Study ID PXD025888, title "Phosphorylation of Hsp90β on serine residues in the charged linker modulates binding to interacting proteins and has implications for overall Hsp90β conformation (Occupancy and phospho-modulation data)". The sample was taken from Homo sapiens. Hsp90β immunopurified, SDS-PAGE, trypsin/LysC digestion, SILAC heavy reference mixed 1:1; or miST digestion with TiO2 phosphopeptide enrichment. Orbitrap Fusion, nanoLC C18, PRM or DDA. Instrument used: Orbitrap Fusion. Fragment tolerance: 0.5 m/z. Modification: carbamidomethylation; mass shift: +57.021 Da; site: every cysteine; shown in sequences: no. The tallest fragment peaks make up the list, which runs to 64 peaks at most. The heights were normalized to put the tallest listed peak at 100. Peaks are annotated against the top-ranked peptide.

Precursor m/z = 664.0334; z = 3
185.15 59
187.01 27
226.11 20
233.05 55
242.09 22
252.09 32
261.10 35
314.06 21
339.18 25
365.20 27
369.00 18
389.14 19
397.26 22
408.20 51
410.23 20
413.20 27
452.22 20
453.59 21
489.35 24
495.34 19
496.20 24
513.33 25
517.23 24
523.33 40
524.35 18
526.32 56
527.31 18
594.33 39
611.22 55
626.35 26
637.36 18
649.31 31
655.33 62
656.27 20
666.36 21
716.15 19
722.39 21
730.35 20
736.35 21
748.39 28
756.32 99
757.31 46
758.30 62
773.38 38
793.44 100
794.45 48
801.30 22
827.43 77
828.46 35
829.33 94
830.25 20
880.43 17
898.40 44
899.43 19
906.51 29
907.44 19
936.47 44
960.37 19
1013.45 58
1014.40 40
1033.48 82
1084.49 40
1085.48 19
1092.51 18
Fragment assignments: 793.44 b_10, 756.32 y_6, 827.43 y_7, 655.33 y_5, 185.15 y_1, 1013.45 y_9, 526.32 y_4, 794.45 b_10 13C, 757.31 y_6 13C, 898.40 y_8, 523.33 b_6, 1014.40 y_9 13C, 1084.49 y_10, 594.33 b_7, 828.46 y_7 13C, 906.51 b_11, 413.20 y_3, 489.35 b_12^2, 397.26 b_10^2, 314.06 y_2, 736.35 b_9, 410.23 b_5, 656.27 y_5 13C, 226.11 b_3, 1085.48 y_10 13C, 907.44 b_11 13C, 960.37 y_20^2, 495.34 a_6, 899.43 y_8 13C, 1092.51 b_13, 527.31 y_4 13C, 524.35 b_6 13C, 637.36 y_5-H2O or a_8, 880.43 y_8-H2O
Suggested sequence: APGALLAAAGLADAATEIVER(+10.01) (firm)
Modifications: a heavy SILAC label on R21; Elemental formula: C80[13C]6H146N20[15N]4O29; Intensity explained: 55%; Cleavages seen: 17 of 20; Organism: Homo sapiens; Measured neutral mass: 1989.078 Da; Order taken from the database: P2-G3, A4-L5